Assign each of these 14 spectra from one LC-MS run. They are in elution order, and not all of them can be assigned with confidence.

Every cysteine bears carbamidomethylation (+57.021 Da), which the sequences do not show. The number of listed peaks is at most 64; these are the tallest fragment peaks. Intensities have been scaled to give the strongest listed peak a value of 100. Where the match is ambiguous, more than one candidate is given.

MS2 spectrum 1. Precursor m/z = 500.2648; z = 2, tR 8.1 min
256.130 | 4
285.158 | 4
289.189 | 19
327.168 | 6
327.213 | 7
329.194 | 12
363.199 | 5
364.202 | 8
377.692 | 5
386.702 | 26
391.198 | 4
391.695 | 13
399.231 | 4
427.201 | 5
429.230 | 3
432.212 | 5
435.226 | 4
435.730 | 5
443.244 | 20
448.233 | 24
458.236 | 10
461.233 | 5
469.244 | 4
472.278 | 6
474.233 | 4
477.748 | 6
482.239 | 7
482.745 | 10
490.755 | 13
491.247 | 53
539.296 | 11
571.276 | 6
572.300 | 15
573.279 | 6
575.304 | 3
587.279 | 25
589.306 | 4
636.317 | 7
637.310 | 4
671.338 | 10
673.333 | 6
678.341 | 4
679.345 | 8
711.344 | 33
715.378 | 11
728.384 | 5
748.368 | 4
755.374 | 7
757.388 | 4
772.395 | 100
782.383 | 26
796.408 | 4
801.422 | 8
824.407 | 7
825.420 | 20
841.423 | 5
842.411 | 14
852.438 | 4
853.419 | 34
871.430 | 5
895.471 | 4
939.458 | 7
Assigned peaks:
- b3, 285.158
- b6-H2O(2+), 327.168
- y3, 329.194
- y7-H2O(2+), 377.692
- y7(2+), 386.702
- y8(2+), 443.244
- y4, 458.236
- y5, 587.279
- b6, 671.338
- b7-NH3, 711.344
- y6, 715.378
- y7-NH3, 755.374
- y7, 772.395
- b8, 825.420
Call: NIGKEEGPR
Reliability: 0.98
Could also be: nothing close

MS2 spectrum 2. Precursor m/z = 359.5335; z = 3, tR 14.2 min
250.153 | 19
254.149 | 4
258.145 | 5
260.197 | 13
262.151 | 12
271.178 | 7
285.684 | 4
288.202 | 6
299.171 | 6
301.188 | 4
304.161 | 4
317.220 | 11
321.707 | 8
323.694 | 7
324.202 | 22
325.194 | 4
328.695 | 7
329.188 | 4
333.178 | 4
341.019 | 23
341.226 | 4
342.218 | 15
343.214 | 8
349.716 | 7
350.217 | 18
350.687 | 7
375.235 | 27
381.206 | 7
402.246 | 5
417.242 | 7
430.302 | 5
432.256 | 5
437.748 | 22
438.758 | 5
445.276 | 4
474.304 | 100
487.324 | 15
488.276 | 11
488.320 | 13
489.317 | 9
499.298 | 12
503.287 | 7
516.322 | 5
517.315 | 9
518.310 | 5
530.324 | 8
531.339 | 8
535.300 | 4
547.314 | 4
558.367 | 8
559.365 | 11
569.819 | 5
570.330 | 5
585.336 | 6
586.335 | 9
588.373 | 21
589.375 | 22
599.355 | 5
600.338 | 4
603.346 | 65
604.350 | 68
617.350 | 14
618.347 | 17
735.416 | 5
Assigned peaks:
- y5(2+), 323.694
- y3, 343.214
- y6(2+), 381.206
- y7(2+), 437.748
- y8(2+), 488.276
Call: TTLDRFPAR
Reliability: 0.80
Could also be: nothing close

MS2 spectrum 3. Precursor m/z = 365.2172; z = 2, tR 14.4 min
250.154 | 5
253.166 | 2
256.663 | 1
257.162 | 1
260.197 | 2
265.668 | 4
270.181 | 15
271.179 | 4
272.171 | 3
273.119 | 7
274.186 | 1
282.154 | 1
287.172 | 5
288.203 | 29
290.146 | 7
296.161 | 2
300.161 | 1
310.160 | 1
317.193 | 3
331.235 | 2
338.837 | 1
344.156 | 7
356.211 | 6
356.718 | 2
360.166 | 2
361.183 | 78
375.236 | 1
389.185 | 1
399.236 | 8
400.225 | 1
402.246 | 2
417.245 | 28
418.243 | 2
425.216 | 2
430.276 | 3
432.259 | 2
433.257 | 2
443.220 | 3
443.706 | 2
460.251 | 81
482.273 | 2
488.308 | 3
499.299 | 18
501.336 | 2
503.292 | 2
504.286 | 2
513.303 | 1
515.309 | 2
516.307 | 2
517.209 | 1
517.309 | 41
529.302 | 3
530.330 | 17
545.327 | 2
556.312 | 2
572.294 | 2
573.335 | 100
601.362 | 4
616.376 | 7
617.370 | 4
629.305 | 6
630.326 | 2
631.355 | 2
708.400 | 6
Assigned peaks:
- b3, 270.181
- y2-NH3, 273.119
- y5(2+), 287.172
- y2, 290.146
- y3-NH3, 344.156
- precursor-H2O(2+), 356.211
- y3, 361.183
- y4-NH3, 443.220
- y4, 460.251
- y5-NH3, 556.312
- y5, 573.335
Call: GVLVADR
Reliability: 0.70
Could also be: nothing close

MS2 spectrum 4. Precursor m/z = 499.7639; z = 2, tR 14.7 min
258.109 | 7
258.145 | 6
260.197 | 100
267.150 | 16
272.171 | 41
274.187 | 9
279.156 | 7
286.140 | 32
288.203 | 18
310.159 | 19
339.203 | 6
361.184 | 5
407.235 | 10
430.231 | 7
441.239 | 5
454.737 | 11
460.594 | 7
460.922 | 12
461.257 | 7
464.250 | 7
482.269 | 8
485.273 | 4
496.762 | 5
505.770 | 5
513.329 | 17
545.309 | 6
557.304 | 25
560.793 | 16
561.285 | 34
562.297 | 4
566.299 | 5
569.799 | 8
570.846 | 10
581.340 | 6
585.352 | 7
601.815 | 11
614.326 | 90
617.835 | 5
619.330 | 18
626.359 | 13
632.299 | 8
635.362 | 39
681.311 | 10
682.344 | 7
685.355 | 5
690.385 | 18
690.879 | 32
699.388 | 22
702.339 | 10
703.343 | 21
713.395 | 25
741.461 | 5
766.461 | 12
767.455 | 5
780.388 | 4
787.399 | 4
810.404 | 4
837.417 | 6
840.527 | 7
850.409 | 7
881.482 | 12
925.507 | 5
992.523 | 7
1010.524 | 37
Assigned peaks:
- a3, 258.145
- y5(2+), 279.156
- b3, 286.140
- y3, 361.184
- y5, 557.304
- y6, 614.326
- y7, 713.395
Call: GDLVGPVGER
Reliability: 0.50
Could also be: nothing close

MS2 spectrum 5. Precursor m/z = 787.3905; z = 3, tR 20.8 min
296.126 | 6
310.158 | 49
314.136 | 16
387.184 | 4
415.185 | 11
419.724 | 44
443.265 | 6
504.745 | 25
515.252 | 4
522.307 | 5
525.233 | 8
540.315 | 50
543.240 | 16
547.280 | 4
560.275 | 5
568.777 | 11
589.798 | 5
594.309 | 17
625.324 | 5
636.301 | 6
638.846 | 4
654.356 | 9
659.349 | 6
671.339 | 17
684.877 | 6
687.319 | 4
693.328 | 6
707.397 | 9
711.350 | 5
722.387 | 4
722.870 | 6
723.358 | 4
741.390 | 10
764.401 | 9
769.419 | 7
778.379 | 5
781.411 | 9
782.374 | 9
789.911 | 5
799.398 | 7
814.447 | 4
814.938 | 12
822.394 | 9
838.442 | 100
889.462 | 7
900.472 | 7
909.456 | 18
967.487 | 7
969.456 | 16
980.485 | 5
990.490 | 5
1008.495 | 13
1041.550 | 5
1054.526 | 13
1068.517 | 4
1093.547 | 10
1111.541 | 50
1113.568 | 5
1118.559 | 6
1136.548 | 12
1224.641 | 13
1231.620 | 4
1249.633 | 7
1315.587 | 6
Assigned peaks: none
Call: unassigned

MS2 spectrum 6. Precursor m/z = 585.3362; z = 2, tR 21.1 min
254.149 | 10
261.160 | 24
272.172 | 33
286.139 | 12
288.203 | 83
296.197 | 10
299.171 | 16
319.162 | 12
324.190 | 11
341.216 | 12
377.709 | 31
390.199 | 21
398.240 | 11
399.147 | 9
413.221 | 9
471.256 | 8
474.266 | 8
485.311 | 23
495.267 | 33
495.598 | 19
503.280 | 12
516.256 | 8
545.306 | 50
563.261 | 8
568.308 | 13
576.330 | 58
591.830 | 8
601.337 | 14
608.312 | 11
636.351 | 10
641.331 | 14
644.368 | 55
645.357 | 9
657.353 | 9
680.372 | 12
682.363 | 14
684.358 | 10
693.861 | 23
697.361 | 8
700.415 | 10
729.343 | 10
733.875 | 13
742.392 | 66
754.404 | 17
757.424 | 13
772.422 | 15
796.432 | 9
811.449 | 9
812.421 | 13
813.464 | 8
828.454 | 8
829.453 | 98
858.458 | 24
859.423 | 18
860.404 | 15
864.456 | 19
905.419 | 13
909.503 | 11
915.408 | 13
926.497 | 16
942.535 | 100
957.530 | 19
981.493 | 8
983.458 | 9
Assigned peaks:
- b3, 286.139
- y2, 288.203
- precursor-H2O(2+), 576.330
- y6, 601.337
- y7, 700.415
- b8, 754.404
- b10-H2O, 864.456
Call: ADVALVNAGALR
Reliability: 0.45
Could also be: nothing close

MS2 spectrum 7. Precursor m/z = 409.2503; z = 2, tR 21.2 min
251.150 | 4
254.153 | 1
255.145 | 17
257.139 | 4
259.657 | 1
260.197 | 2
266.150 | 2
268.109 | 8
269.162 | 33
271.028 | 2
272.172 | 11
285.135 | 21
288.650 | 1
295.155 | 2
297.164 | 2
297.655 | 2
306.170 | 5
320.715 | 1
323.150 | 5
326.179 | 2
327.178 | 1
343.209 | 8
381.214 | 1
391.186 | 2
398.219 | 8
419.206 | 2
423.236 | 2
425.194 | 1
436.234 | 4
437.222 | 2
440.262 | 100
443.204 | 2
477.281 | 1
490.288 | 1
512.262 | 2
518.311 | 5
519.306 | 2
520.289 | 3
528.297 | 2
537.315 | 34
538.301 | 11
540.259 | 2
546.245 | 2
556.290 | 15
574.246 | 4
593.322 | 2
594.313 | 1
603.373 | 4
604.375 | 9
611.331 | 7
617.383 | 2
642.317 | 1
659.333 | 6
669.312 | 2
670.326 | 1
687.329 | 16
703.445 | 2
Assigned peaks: none
Call: unidentified
Part of the spectrum fits: FHLTGMPPAPR, charge 3, m/z 408.55; its peaks: y2 272.172, b2 285.135, y3 343.209, b3 398.219, y4 440.262, y5 537.315, b5 556.290, b6 687.329

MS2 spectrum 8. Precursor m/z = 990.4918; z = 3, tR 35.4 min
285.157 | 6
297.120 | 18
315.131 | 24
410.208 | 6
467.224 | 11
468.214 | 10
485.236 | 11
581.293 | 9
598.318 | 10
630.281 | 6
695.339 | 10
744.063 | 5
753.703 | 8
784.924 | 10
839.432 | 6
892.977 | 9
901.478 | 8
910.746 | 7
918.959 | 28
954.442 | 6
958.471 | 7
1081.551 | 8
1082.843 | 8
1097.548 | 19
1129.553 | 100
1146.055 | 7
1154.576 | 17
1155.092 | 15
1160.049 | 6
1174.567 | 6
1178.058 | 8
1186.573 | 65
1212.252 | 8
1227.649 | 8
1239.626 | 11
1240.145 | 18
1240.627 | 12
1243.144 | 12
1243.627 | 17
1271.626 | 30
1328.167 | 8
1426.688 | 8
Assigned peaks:
- internal-NLG, 285.157
- b3-H2O, 297.120
- b3, 315.131
- b4-H2O, 410.208
- b5-H2O, 467.224
- b5-NH3, 468.214
- b5, 485.236
- b6-NH3, 581.293
- b6, 598.318
- b7-NH3, 695.339
- y15(2+), 892.977
- y19-CH4SO(2+), 1097.548
- y19(2+), 1129.553
- y20-CH4SO(2+), 1154.576
- y20-NH3(2+), 1178.058
- y20(2+), 1186.573
- y22-CH4SO(2+), 1239.626
- y22(2+), 1271.626
- y23(2+), 1328.167
Call: EANLGINPM(+15.99)NDGEMIRLPFPPLTEER
Reliability: 0.50
Could also be: EANLGINPMNDGEM(+15.99)IRLPFPPLTEER [0.10]

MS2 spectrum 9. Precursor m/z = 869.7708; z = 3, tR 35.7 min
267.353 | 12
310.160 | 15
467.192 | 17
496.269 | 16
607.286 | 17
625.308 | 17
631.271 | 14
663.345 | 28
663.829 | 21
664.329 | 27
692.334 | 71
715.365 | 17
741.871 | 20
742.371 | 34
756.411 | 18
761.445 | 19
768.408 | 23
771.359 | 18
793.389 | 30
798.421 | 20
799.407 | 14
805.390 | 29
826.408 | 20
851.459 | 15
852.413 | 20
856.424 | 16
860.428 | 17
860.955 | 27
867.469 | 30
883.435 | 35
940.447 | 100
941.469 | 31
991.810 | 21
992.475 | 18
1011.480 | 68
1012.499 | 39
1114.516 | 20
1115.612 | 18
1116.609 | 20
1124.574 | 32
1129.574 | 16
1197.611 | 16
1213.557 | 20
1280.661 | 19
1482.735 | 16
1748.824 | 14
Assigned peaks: none
Call: unidentified

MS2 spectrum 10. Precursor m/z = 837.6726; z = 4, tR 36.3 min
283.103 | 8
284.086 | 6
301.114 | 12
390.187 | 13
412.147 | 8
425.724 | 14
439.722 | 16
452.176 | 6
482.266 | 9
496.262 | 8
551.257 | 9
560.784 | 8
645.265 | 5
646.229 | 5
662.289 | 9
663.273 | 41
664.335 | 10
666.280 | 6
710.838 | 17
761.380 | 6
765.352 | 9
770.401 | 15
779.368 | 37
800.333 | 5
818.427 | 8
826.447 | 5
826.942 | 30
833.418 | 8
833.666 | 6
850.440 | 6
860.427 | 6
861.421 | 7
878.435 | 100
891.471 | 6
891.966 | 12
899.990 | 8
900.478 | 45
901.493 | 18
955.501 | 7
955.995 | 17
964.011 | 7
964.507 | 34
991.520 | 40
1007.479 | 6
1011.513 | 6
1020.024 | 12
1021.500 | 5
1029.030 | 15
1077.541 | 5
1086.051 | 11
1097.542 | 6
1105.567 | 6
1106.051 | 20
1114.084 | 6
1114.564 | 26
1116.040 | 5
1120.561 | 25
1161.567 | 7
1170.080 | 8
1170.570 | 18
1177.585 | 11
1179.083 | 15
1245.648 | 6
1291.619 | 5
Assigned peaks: none
Call: no peptide assigned

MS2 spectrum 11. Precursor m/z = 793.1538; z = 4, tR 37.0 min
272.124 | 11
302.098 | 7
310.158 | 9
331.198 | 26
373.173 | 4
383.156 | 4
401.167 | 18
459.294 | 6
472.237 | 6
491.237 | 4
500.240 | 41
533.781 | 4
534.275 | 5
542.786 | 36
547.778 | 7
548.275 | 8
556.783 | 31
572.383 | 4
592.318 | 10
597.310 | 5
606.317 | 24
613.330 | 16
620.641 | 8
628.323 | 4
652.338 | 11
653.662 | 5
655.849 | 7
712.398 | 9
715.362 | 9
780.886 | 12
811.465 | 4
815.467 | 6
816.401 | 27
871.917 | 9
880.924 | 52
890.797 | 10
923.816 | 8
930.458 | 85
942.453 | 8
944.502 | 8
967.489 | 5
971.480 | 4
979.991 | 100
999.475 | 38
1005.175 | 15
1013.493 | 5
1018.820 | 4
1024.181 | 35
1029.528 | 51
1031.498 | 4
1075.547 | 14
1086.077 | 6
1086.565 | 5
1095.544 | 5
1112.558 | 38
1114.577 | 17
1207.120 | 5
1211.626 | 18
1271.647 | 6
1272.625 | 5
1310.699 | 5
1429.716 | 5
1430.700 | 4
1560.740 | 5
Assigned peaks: none
Call: no reliable match

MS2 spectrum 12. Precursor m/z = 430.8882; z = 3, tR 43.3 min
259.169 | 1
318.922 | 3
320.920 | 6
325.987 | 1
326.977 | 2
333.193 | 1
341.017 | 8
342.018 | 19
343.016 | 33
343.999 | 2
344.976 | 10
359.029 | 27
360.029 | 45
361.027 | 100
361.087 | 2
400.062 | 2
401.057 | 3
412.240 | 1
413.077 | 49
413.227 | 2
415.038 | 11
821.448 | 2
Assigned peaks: none
Call: none found

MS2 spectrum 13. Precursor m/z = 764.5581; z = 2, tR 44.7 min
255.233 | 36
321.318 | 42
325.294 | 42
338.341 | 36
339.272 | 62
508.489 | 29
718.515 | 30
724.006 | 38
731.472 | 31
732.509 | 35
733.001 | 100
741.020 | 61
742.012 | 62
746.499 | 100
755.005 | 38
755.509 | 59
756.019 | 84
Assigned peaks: none
Call: unassigned

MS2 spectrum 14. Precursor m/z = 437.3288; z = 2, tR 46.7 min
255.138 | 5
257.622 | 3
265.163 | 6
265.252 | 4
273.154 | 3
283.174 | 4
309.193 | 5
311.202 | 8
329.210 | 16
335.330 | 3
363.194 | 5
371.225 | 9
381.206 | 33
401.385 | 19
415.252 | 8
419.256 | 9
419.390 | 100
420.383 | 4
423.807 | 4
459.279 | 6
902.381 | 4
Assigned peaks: none
Call: no confident match

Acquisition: The sample derives from Myxococcus xanthus. Sample details: material: cells; treatment: biotin 100 µM and cephalexin 35 µg/ml; time: 4 h; medium: 1% CTT liquid medium; extract: streptavidin enrichment of biotinylated proteins, on-bead tryptic digest. Proteolysis: trypsin. Instrument: Orbitrap Exploris 480; fragmentation: HCD.